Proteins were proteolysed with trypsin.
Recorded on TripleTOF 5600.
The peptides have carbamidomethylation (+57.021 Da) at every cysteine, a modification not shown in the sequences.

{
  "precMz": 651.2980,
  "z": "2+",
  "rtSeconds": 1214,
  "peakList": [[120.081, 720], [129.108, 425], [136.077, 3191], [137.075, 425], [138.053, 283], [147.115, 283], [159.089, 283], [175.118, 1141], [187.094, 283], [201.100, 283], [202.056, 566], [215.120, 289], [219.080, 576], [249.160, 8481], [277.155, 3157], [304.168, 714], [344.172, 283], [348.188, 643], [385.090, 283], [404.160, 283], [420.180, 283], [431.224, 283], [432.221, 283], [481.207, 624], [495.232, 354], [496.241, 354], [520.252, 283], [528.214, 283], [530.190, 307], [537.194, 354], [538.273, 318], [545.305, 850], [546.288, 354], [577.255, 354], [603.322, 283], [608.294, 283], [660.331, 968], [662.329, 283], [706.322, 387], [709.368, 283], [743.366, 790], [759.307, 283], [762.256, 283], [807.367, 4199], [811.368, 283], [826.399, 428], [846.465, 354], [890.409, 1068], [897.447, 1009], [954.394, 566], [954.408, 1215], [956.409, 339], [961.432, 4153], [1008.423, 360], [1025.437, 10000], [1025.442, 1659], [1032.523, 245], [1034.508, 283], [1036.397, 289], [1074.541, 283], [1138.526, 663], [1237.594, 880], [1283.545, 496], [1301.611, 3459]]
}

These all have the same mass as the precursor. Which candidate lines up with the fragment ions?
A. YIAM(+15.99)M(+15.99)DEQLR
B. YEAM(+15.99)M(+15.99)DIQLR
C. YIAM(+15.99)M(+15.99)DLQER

C
Series b and y, matched ions: 10 for A, 2 for B and 12 for C.

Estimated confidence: 99%
Fragment annotation:
| m/z | ion |
|---|---|
| 175.12 | y1 |
| 304.17 | y2 |
| 432.22 | y3 |
| 545.31 | y4 |
| 660.33 | y5 |
| 807.37 | y6 |
| 954.41 | y7 |
| 1025.44 | y8 |
| 1138.53 | y9 |
| 277.16 | b2 |
| 348.19 | b3 |
| 495.23 | b4 |
| 743.37 | y6-CH4SO |
| 890.41 | y7-CH4SO |
| 1008.42 | y8-NH3 |
| 249.16 | a2 |
| 219.08 | int(AM(+15.99)) |
| 136.08 | immonium Y |